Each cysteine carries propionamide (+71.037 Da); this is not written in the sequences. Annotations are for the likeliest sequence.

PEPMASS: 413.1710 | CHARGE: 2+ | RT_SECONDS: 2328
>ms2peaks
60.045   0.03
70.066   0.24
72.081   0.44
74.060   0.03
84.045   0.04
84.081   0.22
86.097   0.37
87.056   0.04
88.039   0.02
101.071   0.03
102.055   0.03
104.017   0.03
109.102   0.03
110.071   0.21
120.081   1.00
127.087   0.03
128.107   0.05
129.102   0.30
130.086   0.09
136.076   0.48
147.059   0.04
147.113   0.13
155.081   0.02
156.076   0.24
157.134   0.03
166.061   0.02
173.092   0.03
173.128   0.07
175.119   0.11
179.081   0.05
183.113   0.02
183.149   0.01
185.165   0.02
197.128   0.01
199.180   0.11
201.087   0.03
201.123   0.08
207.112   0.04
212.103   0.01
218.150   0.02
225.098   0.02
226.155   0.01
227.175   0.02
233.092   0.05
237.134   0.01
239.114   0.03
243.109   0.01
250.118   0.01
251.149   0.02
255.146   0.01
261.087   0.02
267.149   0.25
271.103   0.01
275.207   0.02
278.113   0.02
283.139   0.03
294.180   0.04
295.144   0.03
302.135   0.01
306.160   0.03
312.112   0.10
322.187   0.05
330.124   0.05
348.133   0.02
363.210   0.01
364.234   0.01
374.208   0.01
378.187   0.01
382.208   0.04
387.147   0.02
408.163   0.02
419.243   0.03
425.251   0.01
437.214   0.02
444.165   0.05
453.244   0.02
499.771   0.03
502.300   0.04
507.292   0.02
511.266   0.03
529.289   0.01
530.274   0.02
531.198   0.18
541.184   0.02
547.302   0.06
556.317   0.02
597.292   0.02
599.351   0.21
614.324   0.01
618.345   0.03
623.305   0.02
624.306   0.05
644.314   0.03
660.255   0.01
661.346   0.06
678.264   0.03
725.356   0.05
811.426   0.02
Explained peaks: 60.045 -> immonium S, 110.071 -> immonium H, 120.081 -> immonium F, 156.076 -> y1, 267.149 -> a2, 295.144 -> b2, 312.112 -> y2-H2O, 330.124 -> y2, 387.147 -> y3, 444.165 -> y4, 531.198 -> y5, 660.255 -> y6-H2O, 678.264 -> y6
First choice: FFSGGCH
Certainty: strong
Competing matches: none
Mods: only the fixed ones; Formula: C37H48N10O10S; Monoisotopic mass: 824.3276 Da; Intensity explained: 32%; Protein match: Tissue factor pathway inhibitor 2 (TFPI2, P48307); Protein positions: 125-131; Measured neutral mass: 824.327 Da

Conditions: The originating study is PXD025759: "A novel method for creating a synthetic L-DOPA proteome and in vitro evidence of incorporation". The specimen is from Homo sapiens. Sample conditions: strain: SH-SY5Y; material: cell lysate tryptic digest (pooled, untreated cells); treatment: none (unconverted control digest); dose: none. The enzyme used for digestion was trypsin. Mass spectrometer: Q Exactive.